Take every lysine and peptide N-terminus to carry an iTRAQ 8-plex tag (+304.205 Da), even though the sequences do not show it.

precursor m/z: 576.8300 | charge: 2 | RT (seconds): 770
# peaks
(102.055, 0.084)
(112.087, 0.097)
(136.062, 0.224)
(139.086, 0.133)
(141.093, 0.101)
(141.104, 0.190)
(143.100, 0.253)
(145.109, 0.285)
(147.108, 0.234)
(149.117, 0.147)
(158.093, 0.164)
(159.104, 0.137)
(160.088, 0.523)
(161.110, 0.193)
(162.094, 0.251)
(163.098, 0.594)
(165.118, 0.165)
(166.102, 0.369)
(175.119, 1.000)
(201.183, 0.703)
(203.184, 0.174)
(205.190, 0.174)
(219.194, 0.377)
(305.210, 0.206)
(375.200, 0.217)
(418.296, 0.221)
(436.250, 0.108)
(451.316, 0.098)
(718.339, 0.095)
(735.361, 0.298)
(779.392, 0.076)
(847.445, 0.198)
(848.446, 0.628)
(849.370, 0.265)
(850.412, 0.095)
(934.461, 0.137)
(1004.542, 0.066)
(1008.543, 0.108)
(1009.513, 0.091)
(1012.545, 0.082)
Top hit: LGSTVSER (90%)
Elemental formula: C41[13C]7H85N14[15N]O17
Calculated monoisotopic mass: 1151.6453 Da
Bond coverage: 2 of 7
Protein: Protein phosphatase 1, regulatory subunit 9Bb (A0A3Q1G3Q6)
Taxon: Acanthochromis polyacanthus
Neutral mass: 1151.645 Da
Stretches of unproven order: G2-E7
Fragment assignments: 102.055 = imm E | 112.087 = imm R-NH3 | 158.093 = y1-NH3 | 175.119 = y1 | 418.296 = b1 | 718.339 = y7-NH3 | 735.361 = y7

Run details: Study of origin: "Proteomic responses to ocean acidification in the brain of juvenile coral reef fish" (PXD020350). The sample analysed here came from Acanthochromis polyacanthus. Experimental condition: material: whole brain; time: juvenile, 5 weeks old; extract: protein, tryptic peptides, SCX fractionated; mixed channels: control and elevated CO2 (short-term, long-term, inter-generational) for sensitive and tolerant parental phenotypes. Proteolysis was carried out with trypsin. The data come from Q Exactive HF.